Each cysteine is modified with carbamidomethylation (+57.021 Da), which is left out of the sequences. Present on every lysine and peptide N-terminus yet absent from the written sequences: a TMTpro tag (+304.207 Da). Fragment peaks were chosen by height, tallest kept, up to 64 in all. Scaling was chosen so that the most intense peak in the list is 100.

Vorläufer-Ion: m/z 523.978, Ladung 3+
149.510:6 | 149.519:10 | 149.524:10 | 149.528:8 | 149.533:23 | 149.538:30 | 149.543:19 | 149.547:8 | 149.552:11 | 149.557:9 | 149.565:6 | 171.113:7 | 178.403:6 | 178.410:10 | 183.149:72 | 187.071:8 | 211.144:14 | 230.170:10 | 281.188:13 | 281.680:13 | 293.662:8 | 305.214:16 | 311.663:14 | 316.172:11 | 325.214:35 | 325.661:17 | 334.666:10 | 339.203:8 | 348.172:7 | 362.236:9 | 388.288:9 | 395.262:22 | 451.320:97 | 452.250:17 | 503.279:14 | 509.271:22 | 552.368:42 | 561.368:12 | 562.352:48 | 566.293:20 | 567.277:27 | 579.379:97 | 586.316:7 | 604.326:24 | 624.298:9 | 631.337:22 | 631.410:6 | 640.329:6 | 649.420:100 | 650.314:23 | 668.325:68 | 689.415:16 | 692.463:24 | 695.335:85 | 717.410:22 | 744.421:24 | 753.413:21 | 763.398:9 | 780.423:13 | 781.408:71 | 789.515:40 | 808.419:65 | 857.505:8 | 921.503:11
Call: GM(+15.99)GELLPTK
Est. probability: 0.99
Modifications: oxidation on M2
Theoretical neutral mass: 1568.9093 Da
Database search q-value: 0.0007
From protein: Pumilio homolog 2 (PUM2, Q8TB72)
Position in protein: 14-22
Organism: Homo sapiens
Observed mass: 1568.912 Da
Order not fixed by the main ion series: none
Peak identities:
451.320,y1
552.368,y2
649.420,y3
325.214,y3++
362.236,b1
509.271,b2
566.293,b3
695.335,b4
808.419,b5
921.503,b6
631.410,y3-H2O
631.337,b4-CH4SO
744.421,b5-CH4SO
857.505,b6-CH4SO
780.423,a5
305.214,cleaved tag
Likely interfering peptide: M(+15.99)DTLPIQK, 3+, precursor 523.98. Ions: b2 567.277, y2 579.379, b3 668.325, y3 692.463, b4 781.408, y4 789.515

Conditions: Sample species: Homo sapiens. The proteins underwent trypsin digestion. Instrument and fragmentation method: Orbitrap Fusion Lumos, HCD.